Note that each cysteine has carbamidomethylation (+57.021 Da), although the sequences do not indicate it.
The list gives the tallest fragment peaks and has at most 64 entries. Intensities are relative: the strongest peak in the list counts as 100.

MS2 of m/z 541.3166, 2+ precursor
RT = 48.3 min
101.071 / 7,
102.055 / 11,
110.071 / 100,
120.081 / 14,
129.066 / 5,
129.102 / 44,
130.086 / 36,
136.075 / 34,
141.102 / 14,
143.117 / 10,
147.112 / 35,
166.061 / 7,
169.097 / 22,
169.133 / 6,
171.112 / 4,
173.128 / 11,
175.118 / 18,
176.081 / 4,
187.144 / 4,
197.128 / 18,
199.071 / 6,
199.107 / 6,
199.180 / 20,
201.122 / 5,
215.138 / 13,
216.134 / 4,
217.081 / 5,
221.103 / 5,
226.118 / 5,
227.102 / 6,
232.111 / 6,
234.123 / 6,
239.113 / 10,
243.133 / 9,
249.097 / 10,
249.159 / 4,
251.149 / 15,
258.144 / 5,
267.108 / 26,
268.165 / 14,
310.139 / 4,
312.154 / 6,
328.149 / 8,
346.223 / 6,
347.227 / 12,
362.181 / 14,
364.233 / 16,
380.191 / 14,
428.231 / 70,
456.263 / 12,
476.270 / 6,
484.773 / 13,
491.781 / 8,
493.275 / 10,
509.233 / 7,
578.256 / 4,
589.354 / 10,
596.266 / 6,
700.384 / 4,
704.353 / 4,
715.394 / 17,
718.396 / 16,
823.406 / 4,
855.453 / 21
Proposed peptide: ILHEIESLK (firm)
Mods: none | Theoretical neutral mass: 1080.6179 Da | Mass error: +0.7 ppm | Backbone bonds with an ion: 7 of 8 | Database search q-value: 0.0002 | Observed mass: 1080.619 Da | Stretches of unproven order: S7-L8
Fragment annotation: 147.11: y1, 347.23: y3, 476.27: y4, 589.35: y5, 718.40: y6, 855.45: y7, 428.23: y7++, 484.77: y8++, 364.23: b3, 493.28: b4, 129.10: y1-H2O, 130.09: y1-NH3, 700.38: y6-H2O, 346.22: b3-H2O, 199.18: a2, 173.13: internal SL-CO, 199.07: internal ES-H2O, 201.12: internal SL, 215.14: internal EI-CO, 217.08: internal ES, 239.11: internal HE-CO, 243.13: internal EI, 249.10: internal HE-H2O, 251.15: internal LH, 267.11: internal HE, 362.18: internal LHE-H2O, 380.19: internal LHE, 509.23: internal HEIE, 102.06: imm. E, 110.07: imm. H

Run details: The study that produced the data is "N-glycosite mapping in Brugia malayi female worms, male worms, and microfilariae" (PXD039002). Biological source: Brugia malayi. Protease used: trypsin. Note that the data were acquired on Q Exactive with HCD fragmentation.